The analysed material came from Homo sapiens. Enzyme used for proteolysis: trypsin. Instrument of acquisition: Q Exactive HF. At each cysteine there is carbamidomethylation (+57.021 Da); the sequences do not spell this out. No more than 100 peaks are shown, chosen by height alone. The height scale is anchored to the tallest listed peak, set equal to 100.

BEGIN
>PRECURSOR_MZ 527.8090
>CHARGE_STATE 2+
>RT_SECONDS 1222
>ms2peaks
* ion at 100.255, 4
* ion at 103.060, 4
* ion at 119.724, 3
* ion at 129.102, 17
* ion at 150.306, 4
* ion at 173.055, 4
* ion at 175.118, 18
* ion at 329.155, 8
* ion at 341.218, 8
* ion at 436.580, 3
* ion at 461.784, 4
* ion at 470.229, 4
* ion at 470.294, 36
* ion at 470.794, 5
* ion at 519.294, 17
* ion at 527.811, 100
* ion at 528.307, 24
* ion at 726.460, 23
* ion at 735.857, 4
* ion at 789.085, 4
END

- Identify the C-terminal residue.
  The residue is arginine (R).

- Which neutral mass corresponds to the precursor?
  1053.603 Da, obtained as 2 × (m/z − 1.00728).

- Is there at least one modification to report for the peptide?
  No, none to report.

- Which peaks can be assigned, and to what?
  175.118 [y1], 726.460 [y6], 470.294 [y8++], 173.055 [b2], 329.155 [b3], 461.784 [y8-NH3++], 519.294 [prec-NH3++], 527.811 [prec++], 470.794 [y8++ iso1]

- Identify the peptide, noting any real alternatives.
  DGRPVKVQR [highly likely]

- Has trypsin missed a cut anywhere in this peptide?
  missed=1; after K6.

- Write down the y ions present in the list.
  y1, y6 and y8.

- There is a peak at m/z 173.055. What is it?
  m/z 173.055 is due to b2, that is, the first 2 residues (DG), charge 1+.